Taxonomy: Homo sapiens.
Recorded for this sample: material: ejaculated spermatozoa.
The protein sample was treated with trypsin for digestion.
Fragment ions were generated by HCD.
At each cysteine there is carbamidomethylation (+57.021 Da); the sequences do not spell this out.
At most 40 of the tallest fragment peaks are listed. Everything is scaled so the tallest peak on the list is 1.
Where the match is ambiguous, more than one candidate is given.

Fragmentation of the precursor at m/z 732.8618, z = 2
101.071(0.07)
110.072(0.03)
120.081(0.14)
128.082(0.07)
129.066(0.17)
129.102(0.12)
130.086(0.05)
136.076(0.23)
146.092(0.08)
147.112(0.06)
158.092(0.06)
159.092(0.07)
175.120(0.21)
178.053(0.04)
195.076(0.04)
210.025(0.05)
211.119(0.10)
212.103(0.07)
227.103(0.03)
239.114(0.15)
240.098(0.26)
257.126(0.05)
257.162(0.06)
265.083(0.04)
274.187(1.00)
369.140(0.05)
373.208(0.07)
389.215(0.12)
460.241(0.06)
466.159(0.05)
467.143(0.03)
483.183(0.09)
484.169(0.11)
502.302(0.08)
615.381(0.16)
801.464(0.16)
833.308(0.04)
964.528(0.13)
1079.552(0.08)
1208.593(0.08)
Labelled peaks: 101.071: a1, 136.076: immonium Y, 158.092: y1-NH3, 159.092: immonium W, 175.120: y1, 239.114: b2-H2O, 240.098: b2-NH3, 257.126: b2, 257.162: y2-NH3, 274.187: y2, 369.140: b3-NH3, 389.215: y3, 483.183: b4-H2O, 484.169: b4-NH3, 502.302: y4, 615.381: y5, 801.464: y6, 833.308: b6-NH3, 964.528: y7, 1079.552: y8, 1208.593: y9
Call: QQQ(deam)DYWLIDVR [99%]
Mods: deamidation on Q3 | Molecular formula: C66H97N17O21 | Calculated monoisotopic mass: 1463.7045 Da | Matched intensity: 71% | Cleavages seen: 9 of 10 | Neutral mass: 1463.709 Da | Residues the ladder does not order: none